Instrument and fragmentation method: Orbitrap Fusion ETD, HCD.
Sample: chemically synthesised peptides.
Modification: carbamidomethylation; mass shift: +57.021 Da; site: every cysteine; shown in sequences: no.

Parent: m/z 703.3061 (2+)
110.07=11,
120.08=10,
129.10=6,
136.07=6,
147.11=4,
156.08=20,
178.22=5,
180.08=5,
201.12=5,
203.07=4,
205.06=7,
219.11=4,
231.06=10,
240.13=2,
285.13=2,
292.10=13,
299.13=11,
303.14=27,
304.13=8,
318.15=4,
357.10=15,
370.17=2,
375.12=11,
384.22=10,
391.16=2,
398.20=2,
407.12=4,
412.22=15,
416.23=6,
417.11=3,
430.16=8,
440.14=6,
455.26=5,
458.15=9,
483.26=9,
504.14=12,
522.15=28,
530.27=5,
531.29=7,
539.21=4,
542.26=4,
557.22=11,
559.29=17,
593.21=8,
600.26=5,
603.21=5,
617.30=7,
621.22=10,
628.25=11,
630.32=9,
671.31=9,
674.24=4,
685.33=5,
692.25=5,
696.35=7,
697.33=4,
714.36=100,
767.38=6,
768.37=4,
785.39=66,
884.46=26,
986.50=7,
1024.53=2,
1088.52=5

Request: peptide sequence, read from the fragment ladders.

The precursor sits at m/z 703.3061 with charge 2+, so the neutral mass is 1404.598 Da.

Start at 19.018 (water plus a proton) and follow the y series from the C-terminus:
y1 156.08: +137.06 = H
y2 303.14: +147.06 = F
y3 416.23: +113.09 = L/I
y4 530.27: +114.04 = N
y5 617.30: +87.03 = S
y6 714.36: +97.06 = P
y7 785.39: +71.03 = A
y8 884.46: +99.07 = V
y10 1088.52: +204.06 = a mass that would fit G + M(+15.99)
What is left from the last y ion to MH+: 317.08 = unidentified residues

Reading the b ions from the N-terminus, with a proton (1.007) as the start:
b2 231.06: +230.05 = a mass that would fit D + D
b4 375.12: +144.06 = a mass that would fit G + S
b5 522.15: +147.03 = M(+15.99)
b6 621.22: +99.07 = V
b7 692.25: +71.03 = A

b 231.06 plus y 1088.52 differs from the neutral mass plus two protons by 87.03 = S
b 375.12 plus y 1088.52 differs from the neutral mass plus two protons by 57.03 = G

Sequence with mass gaps: {230.05}SGM(+15.99)VAPSNLFH. L stands for leucine or isoleucine, which have the same mass.

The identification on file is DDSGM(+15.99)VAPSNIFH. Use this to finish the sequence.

230.05 = DD (calculated 230.054)
Peptide mass: 1404.598 Da (calculated).

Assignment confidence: firm
Peak assignments: 714.36 [y6], 785.39 [y7], 522.15 [b5], 303.14 [y2], 884.46 [y8], 156.08 [y1], 559.29 [internal PSNIF], 357.10 [b4-18], 412.22 [internal PSNI], 292.10 [internal SGM(+15.99)], 504.14 [b5-18], 557.22 [b6-64], 299.13 [internal PSN], 110.07 [H immonium], 628.25 [b7-64], 375.12 [b4], 231.06 [b2], 120.08 [F immonium], 621.22 [b6], 671.31 [precursor-64^2+], 458.15 [b5-64], 304.13 [internal GM(+15.99)V], 205.06 [internal GM(+15.99)], 617.30 [y5], 696.35 [y6-18], 767.38 [y7-18], 416.23 [y3], 603.21 [b6-18], 692.25 [b7], 1088.52 [y10], 530.27 [y4], 318.15 [internal M(+15.99)VA], 203.07 [a2], 768.37 [y7-17], 674.24 [b7-18], 697.33 [y6-17], 407.12 [internal DSGM(+15.99)], 285.13 [y2-18], 391.16 [internal SGM(+15.99)V], 370.17 [internal APSN], 1024.53 [y10-64]